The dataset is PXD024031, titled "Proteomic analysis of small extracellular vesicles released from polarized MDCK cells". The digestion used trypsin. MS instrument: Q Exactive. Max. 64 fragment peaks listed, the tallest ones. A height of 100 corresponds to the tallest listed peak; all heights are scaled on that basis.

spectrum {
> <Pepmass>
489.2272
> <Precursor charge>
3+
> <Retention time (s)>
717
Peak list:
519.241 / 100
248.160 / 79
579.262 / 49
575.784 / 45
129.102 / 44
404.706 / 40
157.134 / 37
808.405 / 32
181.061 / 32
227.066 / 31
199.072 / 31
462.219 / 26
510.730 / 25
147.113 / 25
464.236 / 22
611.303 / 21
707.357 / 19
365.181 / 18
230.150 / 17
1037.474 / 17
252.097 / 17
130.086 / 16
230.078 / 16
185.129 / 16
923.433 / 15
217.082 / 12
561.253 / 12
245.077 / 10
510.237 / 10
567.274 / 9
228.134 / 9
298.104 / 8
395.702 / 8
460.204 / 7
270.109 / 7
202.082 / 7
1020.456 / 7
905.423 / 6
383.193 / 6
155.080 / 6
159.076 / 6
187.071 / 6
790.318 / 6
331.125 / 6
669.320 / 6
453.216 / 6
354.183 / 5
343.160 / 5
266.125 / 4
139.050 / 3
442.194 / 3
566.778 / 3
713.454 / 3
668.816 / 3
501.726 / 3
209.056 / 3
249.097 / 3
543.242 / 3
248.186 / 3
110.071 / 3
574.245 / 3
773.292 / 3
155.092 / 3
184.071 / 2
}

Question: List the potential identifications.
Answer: EDALNDTKDSETK (confident, 99%)

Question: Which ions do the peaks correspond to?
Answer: 147.11 = y1 | 248.16 = y2 | 464.24 = y4 | 579.26 = y5 | 707.36 = y6 | 354.18 = y6²⁺ | 808.41 = y7 | 404.71 = y7²⁺ | 923.43 = y8 | 462.22 = y8²⁺ | 1037.47 = y9 | 519.24 = y9²⁺ | 575.78 = y10²⁺ | 611.30 = y11²⁺ | 668.82 = y12²⁺ | 245.08 = b2 | 543.24 = b5 | 501.73 = b9²⁺ | 129.10 = y1-H2O | 130.09 = y1-NH3 | 230.15 = y2-H2O | 561.25 = y5-H2O | 395.70 = y7-H2O²⁺ | 905.42 = y8-H2O | 453.22 = y8-H2O²⁺ | 1020.46 = y9-NH3 | 510.24 = y9-H2O²⁺ | 510.73 = y9-NH3²⁺ | 566.78 = y10-H2O²⁺ | 567.27 = y10-NH3²⁺ | 227.07 = b2-H2O | 298.10 = b3-H2O | 217.08 = a2 | 157.13 = int AL-CO | 159.08 = int DA-CO | 185.13 = int AL | 187.07 = int DA | 202.08 = int ND-CO | 228.13 = int LN | 230.08 = int ND | 331.13 = int NDT | 343.16 = int LND | 460.20 = int DTKD

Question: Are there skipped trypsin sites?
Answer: Missed cleavage count: 1; located after K8.

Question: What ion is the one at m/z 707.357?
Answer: The identity of the m/z 707.357 peak is y6: the last 6 residues (KDSETK), charge 1+.